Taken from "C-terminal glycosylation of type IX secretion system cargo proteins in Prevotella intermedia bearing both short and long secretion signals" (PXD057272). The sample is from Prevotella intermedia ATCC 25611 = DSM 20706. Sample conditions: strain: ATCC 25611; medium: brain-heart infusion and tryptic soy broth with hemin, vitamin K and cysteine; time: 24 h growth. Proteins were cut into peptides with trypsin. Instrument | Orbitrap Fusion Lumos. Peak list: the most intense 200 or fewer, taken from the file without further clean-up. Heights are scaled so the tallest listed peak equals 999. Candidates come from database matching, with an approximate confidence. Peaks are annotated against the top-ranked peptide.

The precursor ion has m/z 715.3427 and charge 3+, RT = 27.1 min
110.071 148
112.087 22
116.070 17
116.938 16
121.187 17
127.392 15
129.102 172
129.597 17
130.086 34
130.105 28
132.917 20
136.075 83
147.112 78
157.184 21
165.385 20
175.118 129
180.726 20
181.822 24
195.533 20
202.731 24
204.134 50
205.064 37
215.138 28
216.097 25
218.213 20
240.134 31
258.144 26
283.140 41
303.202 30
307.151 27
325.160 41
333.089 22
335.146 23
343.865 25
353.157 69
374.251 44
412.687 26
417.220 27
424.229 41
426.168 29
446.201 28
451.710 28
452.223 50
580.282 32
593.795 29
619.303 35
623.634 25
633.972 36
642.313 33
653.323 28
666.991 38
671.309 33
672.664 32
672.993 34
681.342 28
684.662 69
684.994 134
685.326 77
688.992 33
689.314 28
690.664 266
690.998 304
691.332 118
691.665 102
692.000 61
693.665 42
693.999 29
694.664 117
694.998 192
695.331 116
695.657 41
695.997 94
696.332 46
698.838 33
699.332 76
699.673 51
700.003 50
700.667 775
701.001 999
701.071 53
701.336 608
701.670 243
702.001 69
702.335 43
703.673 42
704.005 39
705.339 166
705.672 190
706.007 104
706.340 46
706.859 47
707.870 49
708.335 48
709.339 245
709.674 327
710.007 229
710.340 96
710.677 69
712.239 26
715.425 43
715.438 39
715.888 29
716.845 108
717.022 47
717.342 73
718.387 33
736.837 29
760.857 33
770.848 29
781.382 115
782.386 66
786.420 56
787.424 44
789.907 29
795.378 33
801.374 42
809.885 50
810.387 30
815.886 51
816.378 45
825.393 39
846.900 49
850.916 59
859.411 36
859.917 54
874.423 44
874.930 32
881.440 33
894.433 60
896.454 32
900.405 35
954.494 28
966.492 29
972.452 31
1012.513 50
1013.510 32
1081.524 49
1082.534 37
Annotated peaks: none
Interpretation: no confident match